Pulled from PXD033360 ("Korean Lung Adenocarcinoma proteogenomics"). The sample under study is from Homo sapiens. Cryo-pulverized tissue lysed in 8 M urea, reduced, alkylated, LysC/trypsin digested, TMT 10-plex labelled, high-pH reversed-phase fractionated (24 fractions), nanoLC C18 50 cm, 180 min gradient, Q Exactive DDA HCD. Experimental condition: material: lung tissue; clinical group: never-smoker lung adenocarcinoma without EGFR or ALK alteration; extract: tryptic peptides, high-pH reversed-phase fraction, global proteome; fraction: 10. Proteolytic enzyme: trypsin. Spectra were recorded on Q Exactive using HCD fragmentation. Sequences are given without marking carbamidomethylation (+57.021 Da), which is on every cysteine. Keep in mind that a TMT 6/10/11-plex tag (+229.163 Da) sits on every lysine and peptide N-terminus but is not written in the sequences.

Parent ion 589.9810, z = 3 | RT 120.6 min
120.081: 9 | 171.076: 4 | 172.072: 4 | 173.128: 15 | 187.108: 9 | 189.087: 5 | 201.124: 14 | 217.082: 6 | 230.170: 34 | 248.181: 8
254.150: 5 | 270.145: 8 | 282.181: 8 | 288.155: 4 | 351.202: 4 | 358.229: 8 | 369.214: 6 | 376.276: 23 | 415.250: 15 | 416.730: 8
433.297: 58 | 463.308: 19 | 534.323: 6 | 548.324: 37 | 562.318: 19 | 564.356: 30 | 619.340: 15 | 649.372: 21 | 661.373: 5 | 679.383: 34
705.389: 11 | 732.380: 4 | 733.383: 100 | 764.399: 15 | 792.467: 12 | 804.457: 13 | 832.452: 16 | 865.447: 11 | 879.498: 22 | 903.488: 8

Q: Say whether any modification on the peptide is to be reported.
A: Yes, the peptide is modified: deamidation on N9.

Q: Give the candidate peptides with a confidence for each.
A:
#1 QGFGNVATN(+0.98)TDGK - 99%

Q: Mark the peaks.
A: 733.38 b5; 433.30 y2; 548.32 y3; 230.17 tag ion; 376.28 y1; 649.37 y4; 562.32 b3; 832.45 b6; 619.34 b4; 415.25 b2; 764.40 y5; 804.46 a6; 705.39 a5; 865.45 y6; 120.08 imm(F); 358.23 b1; 903.49 b7; 217.08 int(TN(+0.98)); 534.32 a3; 189.09 int(TN(+0.98)-CO); 172.07 int(GN)

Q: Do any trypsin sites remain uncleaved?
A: No, none.

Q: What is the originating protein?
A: Fibrinogen beta chain (FGB, P02675), residues 301 to 313.